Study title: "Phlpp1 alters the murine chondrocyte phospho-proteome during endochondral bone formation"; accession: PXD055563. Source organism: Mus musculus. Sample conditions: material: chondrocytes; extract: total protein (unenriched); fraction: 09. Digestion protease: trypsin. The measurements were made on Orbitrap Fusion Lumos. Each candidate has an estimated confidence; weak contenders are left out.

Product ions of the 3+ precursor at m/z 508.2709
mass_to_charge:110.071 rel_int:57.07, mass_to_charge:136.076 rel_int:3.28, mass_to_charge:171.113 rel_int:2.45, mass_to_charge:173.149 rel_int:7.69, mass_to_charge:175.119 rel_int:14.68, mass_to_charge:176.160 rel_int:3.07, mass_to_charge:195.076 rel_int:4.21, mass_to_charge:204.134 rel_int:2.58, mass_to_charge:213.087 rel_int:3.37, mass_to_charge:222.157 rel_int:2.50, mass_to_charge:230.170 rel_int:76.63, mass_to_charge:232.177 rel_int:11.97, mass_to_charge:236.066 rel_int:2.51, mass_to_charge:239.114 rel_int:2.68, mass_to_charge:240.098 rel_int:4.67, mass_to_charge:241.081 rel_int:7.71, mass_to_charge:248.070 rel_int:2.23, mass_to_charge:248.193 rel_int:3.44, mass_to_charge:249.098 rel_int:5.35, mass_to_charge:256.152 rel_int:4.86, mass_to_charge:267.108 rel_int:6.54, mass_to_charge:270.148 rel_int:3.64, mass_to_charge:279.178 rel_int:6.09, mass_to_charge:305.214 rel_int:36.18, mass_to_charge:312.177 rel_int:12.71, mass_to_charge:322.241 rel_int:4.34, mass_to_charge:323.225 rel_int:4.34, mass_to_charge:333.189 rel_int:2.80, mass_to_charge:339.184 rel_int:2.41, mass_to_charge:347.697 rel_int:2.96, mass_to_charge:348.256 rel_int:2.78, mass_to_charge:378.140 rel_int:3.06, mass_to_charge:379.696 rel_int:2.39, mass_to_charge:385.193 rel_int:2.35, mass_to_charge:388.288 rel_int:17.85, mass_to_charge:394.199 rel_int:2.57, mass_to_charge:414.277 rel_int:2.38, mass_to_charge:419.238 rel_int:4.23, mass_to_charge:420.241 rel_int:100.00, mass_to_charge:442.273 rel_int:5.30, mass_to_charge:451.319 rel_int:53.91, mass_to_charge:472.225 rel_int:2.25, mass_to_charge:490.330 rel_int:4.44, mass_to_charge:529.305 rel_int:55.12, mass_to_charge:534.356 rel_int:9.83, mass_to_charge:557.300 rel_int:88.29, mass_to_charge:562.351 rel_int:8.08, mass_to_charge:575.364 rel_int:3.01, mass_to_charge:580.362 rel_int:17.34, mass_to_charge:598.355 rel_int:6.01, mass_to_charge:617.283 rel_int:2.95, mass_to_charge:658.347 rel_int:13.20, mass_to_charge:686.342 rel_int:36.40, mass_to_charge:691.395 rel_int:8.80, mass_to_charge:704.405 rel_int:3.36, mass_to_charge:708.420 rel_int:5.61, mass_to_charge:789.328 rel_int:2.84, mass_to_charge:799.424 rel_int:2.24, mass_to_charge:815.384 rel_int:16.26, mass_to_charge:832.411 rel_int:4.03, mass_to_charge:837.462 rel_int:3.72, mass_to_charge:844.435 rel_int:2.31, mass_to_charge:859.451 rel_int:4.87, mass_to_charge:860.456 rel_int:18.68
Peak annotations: {"immonium H": 110.07, "int HE-CO": 239.11, "int HE-H2O": 249.10, "int HE": 267.11, "b2-H2O++": 270.15, "cleaved tag": 305.21, "y4++": 419.24, "b1": 420.24, "y1": 451.32, "b5++": 472.23, "a2": 529.31, "b2": 557.30, "y2-H2O": 562.35, "y2": 580.36, "a3": 658.35, "b3": 686.34, "y3-NH3": 691.40, "y3": 708.42, "b4": 815.38, "y4": 837.46}
Assignment: [TMTpro]-DHEEQEK[TMTpro]
ID confidence: 99%
Mass error: -0.8 ppm; Explained intensity: 64%; Bond coverage: 6 of 6; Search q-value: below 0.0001; Protein: Mediator of RNA polymerase II transcription subunit 6 (Med6, Q921D4); Residues: 151-157; Measured neutral mass: 1521.791 Da; Residues whose order the peaks leave open: none